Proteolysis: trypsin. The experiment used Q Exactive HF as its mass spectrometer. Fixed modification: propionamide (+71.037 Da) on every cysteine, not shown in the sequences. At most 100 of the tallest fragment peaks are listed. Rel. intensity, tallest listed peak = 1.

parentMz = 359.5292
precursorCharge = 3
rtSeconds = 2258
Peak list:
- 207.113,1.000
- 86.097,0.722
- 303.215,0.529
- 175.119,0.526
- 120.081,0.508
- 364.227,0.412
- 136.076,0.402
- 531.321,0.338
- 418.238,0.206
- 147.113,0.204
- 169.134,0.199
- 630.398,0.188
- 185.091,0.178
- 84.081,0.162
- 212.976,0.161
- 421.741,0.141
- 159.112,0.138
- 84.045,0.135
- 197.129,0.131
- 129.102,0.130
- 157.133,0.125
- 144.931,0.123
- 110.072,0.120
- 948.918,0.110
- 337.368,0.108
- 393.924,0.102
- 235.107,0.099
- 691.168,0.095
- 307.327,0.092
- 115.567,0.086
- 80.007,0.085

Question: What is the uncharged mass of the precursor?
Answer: Mass (neutral) 1075.566 Da, computed as (m/z − 1.00728) × 3.

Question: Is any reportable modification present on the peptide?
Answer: No modifications to list.

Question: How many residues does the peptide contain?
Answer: 9 residues.

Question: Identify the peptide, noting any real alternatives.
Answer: SFDPVLDKR - very strong, 99%

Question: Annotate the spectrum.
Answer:
y1	175.12
y2	303.22
y3	418.24
y4	531.32
y5	630.40
y6++	364.23
y7++	421.74
b2	235.11
a2	207.11
PV-CO internal	169.13
PV internal	197.13
imm K-NH3	84.08
imm L/I	86.10
imm F	120.08